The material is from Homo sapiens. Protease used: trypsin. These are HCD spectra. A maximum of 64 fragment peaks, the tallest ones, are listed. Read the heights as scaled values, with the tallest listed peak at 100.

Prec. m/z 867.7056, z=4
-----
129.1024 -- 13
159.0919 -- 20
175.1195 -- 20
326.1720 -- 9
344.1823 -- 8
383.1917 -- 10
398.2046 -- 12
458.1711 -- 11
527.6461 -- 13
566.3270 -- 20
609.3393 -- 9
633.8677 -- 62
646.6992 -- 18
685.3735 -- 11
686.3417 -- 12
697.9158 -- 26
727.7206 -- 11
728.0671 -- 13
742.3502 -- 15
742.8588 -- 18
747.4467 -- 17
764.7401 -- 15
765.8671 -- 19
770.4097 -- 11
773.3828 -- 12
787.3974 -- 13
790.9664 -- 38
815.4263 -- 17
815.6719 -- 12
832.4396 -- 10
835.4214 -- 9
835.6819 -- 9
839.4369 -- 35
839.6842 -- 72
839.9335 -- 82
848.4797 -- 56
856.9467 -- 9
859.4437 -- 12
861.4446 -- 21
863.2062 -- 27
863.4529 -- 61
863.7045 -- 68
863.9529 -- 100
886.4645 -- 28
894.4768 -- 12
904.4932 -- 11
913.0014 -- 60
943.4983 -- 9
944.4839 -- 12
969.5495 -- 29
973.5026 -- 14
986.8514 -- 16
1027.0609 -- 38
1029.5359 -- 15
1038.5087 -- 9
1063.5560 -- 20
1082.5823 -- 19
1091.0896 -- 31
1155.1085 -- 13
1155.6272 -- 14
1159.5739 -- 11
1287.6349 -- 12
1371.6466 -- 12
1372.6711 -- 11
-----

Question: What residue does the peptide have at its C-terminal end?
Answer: Arginine, symbol R.

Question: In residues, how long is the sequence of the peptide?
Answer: Number of residues: 30.

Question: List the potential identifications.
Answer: LPGDKEFVSWQQDLEDSVKPTQQARPTVIR
Assignment confidence: 0.99
Lower-ranked matches: nothing close

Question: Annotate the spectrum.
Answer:
  175.1195 y1
  633.8677 y11 2+
  697.9158 y12 2+
  747.4467 y13 2+
  790.9664 y14 2+
  527.6461 y14 3+
  848.4797 y15 2+
  913.0014 y16 2+
  969.5495 y17 2+
  646.6992 y17 3+
  1027.0609 y18 2+
  1091.0896 y19 2+
  727.7206 y19 3+
  1155.1085 y20 2+
  770.4097 y20 3+
  832.4396 y21 3+
  861.4446 y22 3+
  894.4768 y23 3+
  943.4983 y24 3+
  839.4369 y29 4+
  383.1917 b4
  787.3974 b7
  886.4645 b8
  973.5026 b9
  1159.5739 b10
  1287.6349 b11
  765.8671 b13 2+
  904.4932 y16-NH3 2+
  1082.5823 y19-NH3 2+
  863.2062 p-H2O 4+
  863.4529 p-NH3 4+
  398.2046 int(PGDK)
  159.0919 immonium W
  839.6842 y29 4+ iso1
  839.9335 y29 4+ iso2
  863.7045 p-NH3 4+ iso1
  863.9529 p-NH3 4+ iso2